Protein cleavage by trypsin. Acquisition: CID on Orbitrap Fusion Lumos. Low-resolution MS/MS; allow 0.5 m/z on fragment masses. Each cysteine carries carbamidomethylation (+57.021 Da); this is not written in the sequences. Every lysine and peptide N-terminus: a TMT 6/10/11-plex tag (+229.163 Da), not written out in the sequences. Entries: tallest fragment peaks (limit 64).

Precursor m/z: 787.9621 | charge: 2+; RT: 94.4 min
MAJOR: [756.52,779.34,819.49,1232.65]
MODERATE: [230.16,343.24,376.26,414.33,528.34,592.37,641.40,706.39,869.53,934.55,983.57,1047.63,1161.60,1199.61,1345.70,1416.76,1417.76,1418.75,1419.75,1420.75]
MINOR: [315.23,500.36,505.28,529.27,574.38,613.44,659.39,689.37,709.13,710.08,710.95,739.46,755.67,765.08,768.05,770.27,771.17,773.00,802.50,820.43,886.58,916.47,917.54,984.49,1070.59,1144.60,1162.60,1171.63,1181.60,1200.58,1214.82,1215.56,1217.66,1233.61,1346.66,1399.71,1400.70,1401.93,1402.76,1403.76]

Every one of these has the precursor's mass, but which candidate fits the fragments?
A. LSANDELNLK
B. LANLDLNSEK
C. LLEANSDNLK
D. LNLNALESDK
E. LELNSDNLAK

Final answer: B, LANLDLNSEK. Matched b and y ions by option: 4 for A, 18 for B, 5 for C, 6 for D and 4 for E.

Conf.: 99%
What each peak is: {"a1+": 315.23, "b1+": 343.24, "y1+": 376.26, "b2+": 414.33, "a3+": 500.36, "y2+": 505.28, "b3+": 528.34, "b3+ isotope": 529.27, "y3-H2O+": 574.38, "y3+": 592.37, "a4+": 613.44, "b4+": 641.40, "y4-NH3+": 689.37, "y4+": 706.39, "b5-NH3+": 739.46, "b5+": 756.52, "prec-H2O++": 779.34, "y5-NH3+": 802.50, "y5+": 819.49, "y5+ isotope": 820.43, "b6+": 869.53, "y6-H2O+": 916.47, "y6-NH3+": 917.54, "y6+": 934.55, "b7+": 983.57, "b7+ isotope": 984.49, "y7+": 1047.63, "b8+": 1070.59, "y8-NH3+": 1144.60, "y8+": 1161.60, "y8+ isotope": 1162.60, "a9+": 1171.63, "b9-H2O+": 1181.60, "b9+": 1199.61, "b9+ isotope": 1200.58, "y9-NH3+": 1215.56, "y9+": 1232.65, "y9+ isotope": 1233.61}